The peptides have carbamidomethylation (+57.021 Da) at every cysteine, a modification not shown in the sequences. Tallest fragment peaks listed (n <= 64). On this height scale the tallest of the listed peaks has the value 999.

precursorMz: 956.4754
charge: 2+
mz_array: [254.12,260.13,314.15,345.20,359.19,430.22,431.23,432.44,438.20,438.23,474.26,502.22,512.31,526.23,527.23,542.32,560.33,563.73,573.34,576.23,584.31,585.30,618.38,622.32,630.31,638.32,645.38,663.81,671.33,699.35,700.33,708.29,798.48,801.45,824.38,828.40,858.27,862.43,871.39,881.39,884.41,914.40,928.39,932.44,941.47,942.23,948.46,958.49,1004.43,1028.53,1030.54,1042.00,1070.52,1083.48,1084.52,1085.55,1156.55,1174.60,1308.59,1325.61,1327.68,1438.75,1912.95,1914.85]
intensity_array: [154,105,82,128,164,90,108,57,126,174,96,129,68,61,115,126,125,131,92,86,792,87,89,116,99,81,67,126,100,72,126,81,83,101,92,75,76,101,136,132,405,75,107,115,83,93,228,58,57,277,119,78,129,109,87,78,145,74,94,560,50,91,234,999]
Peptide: TSAITLGNAQAGQDPGPGEK (strong)
Modifications: none | Formula: C79H130N24O31 | Theoretical neutral mass: 1910.9334 Da | Bonds covered: 8 of 19 | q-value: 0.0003 | Protein: Ras-related protein Rab-25 (Rab25, Q9WTL2) | Organism: Mus musculus
Matched peaks: b(3) (260.13) | internal-NAQ (314.15) | y(4) (430.22) | internal-PGPGE (438.20) | b(5) (474.26) | y(6) (584.31) | y(18)^2 (862.43) | y(9) (884.41) | b(11) (1028.53) | b(12) (1085.55) | y(14)-17 (1308.59) | y(14) (1325.61)

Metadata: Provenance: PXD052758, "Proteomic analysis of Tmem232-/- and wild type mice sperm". Sample species: Mus musculus. Conditions of this sample: material: sperm from caudal epididymis; time: 8 weeks old; multiplexed genotypes: Tmem232 knockout and wild type. Protein cleavage by trypsin. The measurements were made on timsTOF Pro. Where isotope peaks gave a fragment's charge, it was converted to its singly charged m/z.